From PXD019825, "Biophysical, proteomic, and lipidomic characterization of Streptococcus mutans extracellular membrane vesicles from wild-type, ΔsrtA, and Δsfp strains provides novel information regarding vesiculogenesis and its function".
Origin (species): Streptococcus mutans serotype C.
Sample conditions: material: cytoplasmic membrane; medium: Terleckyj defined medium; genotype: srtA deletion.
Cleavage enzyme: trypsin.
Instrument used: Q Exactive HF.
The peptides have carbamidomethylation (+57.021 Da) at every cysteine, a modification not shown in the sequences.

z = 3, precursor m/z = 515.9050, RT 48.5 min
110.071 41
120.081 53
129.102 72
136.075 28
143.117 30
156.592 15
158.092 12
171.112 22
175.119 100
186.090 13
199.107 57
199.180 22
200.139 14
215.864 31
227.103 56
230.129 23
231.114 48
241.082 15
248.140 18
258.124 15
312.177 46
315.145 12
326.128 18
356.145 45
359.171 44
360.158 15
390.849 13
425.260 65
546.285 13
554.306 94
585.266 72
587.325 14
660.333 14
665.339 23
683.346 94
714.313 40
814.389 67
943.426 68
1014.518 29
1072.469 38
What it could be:
- QFTPEEMEELHR | 0.99
PTMs: none
Molecular formula: C66H100N18O23S
Theoretical neutral mass: 1544.6929 Da
Error: +0.1 ppm
Matched intensity: 73%
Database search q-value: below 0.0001
Protein match: DivIVA domain-containing protein (IGS65_005155, A0AAX1K0I7)
Position in protein: 203-214
Measured neutral mass: 1544.693 Da
Peak labels: 110.071 (imm(H)), 120.081 (imm(F)), 156.592 (y2^2+), 158.092 (y1-NH3), 171.112 (internal TP-CO), 175.119 (y1), 199.107 (internal TP), 227.103 (internal PE), 248.140 (a2), 258.124 (b2-H2O), 312.177 (y2), 356.145 (internal PEE), 359.171 (b3-H2O), 360.158 (b3-NH3), 425.260 (y3), 554.306 (y4), 585.266 (y9^2+), 665.339 (y5-H2O), 683.346 (y5), 714.313 (b6-H2O), 814.389 (y6), 943.426 (y7), 1072.469 (y8)